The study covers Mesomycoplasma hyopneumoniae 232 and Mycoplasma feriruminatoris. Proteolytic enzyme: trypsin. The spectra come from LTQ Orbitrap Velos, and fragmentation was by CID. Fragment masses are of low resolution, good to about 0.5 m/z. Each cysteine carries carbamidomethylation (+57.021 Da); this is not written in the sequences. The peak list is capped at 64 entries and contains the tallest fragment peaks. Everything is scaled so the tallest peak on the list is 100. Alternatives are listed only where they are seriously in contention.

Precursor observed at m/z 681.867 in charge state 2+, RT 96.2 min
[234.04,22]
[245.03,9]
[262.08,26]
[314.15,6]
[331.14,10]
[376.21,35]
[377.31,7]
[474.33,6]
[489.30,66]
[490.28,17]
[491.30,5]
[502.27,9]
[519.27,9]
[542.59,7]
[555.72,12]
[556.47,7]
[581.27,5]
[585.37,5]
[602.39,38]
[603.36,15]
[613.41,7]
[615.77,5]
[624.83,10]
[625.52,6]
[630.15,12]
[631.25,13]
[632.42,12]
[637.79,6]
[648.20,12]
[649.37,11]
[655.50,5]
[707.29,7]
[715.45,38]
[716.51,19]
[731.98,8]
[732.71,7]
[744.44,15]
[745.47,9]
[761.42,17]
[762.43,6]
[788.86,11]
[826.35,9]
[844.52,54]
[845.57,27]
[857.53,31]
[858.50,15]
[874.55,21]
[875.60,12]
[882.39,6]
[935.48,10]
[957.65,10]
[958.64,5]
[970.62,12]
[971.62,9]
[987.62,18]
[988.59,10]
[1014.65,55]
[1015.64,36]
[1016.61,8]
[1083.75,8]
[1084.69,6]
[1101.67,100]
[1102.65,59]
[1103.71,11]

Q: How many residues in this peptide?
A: Residue count: 12.

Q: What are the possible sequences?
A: NFSGLELLLNDK
Confidence in the match: confident

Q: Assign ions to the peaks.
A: {"234.04": "a2", "245.03": "b2-NH3", "262.08": "y2 or b2", "331.14": "b3-H2O", "376.21": "y3", "377.31": "y3+i", "489.30": "y4", "490.28": "y4+i", "502.27": "b5-NH3", "519.27": "b5", "585.37": "y5-NH3", "602.39": "y5", "603.36": "y5+i", "624.83": "y11²⁺", "631.25": "b6-NH3", "648.20": "b6", "715.45": "y6", "716.51": "y6+i", "744.44": "b7-NH3", "745.47": "b7-NH3+i", "761.42": "b7", "762.43": "b7+i", "844.52": "y7", "845.57": "y7+i", "874.55": "b8", "875.60": "b8+i", "957.65": "y8", "958.64": "y8+i", "970.62": "b9-NH3", "971.62": "b9-NH3+i", "987.62": "b9", "988.59": "b9+i", "1014.65": "y9", "1015.64": "y9+i", "1101.67": "y10", "1102.65": "y10+i"}

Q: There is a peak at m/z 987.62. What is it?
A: m/z 987.62 is b9: the first 9 residues (NFSGLELLL), charge 1+.

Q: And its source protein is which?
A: Uncharacterized protein (CIB43_00745, A0A223MAQ0, Mesomycoplasma hyopneumoniae), residues 38 to 49.

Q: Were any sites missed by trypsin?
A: Missed sites: 0.